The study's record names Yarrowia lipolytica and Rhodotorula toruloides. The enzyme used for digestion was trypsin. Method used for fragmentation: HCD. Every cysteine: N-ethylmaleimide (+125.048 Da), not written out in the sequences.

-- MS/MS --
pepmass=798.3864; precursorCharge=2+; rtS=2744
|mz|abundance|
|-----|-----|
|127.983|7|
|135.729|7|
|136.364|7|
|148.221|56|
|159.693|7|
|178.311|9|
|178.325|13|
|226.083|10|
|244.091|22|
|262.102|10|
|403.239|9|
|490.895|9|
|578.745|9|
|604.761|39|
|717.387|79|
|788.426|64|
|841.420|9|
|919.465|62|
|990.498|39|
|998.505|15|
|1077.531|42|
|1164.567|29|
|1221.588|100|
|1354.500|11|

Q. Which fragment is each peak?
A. 717.387 is y7 | 788.426 is y8 +A | 919.465 is y9 +M | 990.498 is y10 +A | 1077.531 is y11 +S | 1164.567 is y12 +S | 1221.588 is y13 +G | 262.102 is b3 +SSS | 244.091 is b3-H2O

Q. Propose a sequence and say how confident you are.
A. SSSIGSSAMAPSLSASR
Confidence: near certain
Not ruled out: none

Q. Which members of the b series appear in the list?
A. b3.

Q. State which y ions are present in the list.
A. y7, y8, y9, y10, y11, y12 and y13.

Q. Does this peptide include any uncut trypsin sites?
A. Missed cleavages: none.